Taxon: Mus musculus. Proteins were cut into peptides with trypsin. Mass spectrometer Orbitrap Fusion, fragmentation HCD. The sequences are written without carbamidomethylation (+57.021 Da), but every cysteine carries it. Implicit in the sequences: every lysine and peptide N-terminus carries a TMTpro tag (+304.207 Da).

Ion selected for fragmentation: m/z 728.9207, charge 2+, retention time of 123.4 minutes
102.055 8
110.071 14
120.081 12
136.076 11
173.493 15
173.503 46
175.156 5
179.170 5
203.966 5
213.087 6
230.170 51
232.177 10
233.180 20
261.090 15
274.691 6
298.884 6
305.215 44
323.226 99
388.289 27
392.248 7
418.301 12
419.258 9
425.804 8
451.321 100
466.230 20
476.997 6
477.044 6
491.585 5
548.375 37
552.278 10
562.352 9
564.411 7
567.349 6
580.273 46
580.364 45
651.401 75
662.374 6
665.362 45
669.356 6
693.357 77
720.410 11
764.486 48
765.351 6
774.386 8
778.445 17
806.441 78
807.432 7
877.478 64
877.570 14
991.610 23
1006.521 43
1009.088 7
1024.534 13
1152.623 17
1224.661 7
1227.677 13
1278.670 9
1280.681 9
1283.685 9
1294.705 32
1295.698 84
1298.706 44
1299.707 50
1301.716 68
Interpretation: CN[Deamidated]LLAEK, 0.99
PTMs: deamidation on N2 | Formula: C51[13C]14H111N11[15N]4O19S | Bond coverage: 5 of 6 | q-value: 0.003 | Measured neutral mass: 1455.827 Da
Explained peaks:
  451.32 y1
  580.36 y2
  651.40 y3
  764.49 y4
  877.57 y5
  580.27 b2
  693.36 b3
  806.44 b4
  877.48 b5
  1006.52 b6
  562.35 y2-H2O
  552.28 a2
  665.36 a3
  778.45 a4
  720.41 precursor-NH3++
  102.06 Imm-E
  305.22 cleaved tag